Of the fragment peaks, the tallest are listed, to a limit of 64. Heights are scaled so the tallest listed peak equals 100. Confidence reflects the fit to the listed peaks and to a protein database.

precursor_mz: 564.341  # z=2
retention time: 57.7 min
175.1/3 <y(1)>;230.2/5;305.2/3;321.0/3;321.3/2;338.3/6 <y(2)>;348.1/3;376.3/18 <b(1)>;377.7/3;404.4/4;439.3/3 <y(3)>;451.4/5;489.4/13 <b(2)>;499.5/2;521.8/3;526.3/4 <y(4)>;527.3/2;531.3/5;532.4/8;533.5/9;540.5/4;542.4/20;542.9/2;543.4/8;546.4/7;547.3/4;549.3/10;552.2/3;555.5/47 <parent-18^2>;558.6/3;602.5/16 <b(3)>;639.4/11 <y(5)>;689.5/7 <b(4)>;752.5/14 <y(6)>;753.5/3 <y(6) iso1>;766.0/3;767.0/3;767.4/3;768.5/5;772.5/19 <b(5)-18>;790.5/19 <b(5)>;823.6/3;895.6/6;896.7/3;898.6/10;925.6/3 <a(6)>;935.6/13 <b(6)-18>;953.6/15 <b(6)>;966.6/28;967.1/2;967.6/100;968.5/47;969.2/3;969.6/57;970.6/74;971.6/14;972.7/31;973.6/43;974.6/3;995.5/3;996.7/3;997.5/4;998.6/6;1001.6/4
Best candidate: [+304.2071]-AILSTYR
Probability correct: 99%
Calculated monoisotopic mass: 1126.6671 Da | Share of listed intensity explained: 27% | Cleavages seen: 6 of 6 | Protein match: Lysyl oxidase homolog 2 (LOXL2, Q9Y4K0) | Position in protein: 190-196

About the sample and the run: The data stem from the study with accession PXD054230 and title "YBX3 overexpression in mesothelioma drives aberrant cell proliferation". Biological source: Homo sapiens. The study examines changes in RNA-binding proteins in malignant pleural mesothelioma using orthogonal organic phase separation (OOPS). Interfaces (RNA-bound proteins) and inputs (total proteome) of three patient-derived mesothelioma cell lines and healthy primary control cells grown under standard conditions were TMT-multiplexed and analysed, with each deposited result covering all cell lines. Experimental condition: material: cultured cells; extract: OOPS interface (RNA-bound proteins); mixed conditions: mesothelioma patient-derived cell lines 7T, 8T, 13T and healthy primary control cells. The peptides result from digestion with trypsin. The mass spectrometer used was Orbitrap Fusion Lumos, with CID as the fragmentation method. Fragments were measured at unit resolution, so match them within 0.5 m/z.